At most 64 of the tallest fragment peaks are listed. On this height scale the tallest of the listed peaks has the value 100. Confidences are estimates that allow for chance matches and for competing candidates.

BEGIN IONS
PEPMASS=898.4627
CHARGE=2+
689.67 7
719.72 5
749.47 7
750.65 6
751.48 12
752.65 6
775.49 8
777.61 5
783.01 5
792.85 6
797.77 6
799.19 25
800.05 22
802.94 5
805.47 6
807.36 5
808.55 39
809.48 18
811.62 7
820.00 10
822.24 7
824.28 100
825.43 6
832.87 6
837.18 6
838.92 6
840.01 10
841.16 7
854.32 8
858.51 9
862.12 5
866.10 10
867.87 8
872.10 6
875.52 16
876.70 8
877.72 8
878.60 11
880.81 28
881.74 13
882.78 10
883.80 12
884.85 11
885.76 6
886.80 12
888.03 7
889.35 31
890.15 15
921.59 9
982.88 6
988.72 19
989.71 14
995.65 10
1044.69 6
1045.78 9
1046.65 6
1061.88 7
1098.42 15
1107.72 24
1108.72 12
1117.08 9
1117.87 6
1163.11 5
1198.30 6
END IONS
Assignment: VIAEYIWIGGSGM[+15.9949]DLR, very likely
Formula: C81H126N20O24S | Monoisotopic mass: 1794.8975 Da | Error: +7.5 ppm | Matched intensity: 31% | Bonds covered: 4 of 15 | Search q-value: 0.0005 | Neutral mass: 1794.911 Da
Labelled peaks: y7 = 751.48, y8 = 808.55, y9 = 921.59, y10 = 1107.72, b6 = 689.67, b7 = 875.52, b8 = 988.72, b9 = 1045.78, prec-H2O²⁺ = 889.35, y7 isotope = 752.65, y8 isotope = 809.48, b7 isotope = 876.70, b8 isotope = 989.71, b9 isotope = 1046.65, y10 isotope = 1108.72

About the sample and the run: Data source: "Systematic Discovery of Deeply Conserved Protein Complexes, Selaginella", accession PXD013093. Sample species: Selaginella moellendorffii. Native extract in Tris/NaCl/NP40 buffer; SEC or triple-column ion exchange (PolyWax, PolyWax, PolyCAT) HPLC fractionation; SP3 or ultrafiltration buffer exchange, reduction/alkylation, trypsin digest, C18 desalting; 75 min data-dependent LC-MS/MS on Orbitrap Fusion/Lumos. Sample details: run type: fraction series; material: green tissue; extract: native protein extract, size exclusion chromatography; fraction: SEC fraction 06. Proteolysis: trypsin. For these measurements the instrument was Orbitrap Fusion Lumos. Fragment m/z values are accurate only to about 0.5.